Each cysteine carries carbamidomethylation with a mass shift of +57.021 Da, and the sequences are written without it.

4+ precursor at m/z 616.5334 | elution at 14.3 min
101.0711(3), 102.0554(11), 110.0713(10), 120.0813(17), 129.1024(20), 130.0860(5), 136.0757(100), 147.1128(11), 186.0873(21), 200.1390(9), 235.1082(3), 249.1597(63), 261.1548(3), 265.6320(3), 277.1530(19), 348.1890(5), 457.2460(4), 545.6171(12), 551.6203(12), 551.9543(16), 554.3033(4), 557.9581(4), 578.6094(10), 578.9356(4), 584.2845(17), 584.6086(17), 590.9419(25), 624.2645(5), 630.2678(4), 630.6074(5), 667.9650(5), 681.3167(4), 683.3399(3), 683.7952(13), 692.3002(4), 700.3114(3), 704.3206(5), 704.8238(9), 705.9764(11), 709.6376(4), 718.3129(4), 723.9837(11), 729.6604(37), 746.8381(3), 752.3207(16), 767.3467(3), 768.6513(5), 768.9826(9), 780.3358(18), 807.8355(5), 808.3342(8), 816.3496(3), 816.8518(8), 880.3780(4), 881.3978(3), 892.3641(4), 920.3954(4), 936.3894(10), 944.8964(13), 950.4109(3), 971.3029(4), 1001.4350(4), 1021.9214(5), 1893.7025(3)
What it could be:
#1 YLANIEQQHGNSGRN[Deamidated]SESESNK	0.70
#2 YLANIEQQHGN[Deamidated]SGRNSESESNK	0.25
From protein: Nuclear pore complex protein Nup50 (NUP50, Q9UKX7)
Location: 193-214
Taxon: Homo sapiens
Measured neutral mass: 2462.104 Da
Ions assigned (first sequence): 101.0711 is imm. Q; 102.0554 is imm. E; 110.0713 is imm. H; 129.1024 is y1-H2O; 130.0860 is y1-NH3; 136.0757 is imm. Y; 147.1128 is y1; 186.0873 is AN internal; 249.1597 is a2; 261.1548 is y2; 277.1530 is b2; 348.1890 is b3; 590.9419 is b16^3; 630.2678 is y17^3; 630.6074 is y17^3 M+1; 667.9650 is y18^3; 683.7952 is y13^2; 705.9764 is b19^3; 729.6604 is y20^3; 752.3207 is y14^2; 767.3467 is y21^3; 780.3358 is y7; 807.8355 is y15-NH3^2; 808.3342 is y15-NH3^2 M+1; 816.3496 is y15^2; 880.3780 is y16^2; 936.3894 is y17-NH3^2; 944.8964 is y17^2; 950.4109 is b17^2; 1001.4350 is y18^2

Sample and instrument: The sample material stems from Homo sapiens. The sample: method: Q Exactive, LC-MS/MS. The digesting enzyme was trypsin. The fragments were produced by HCD.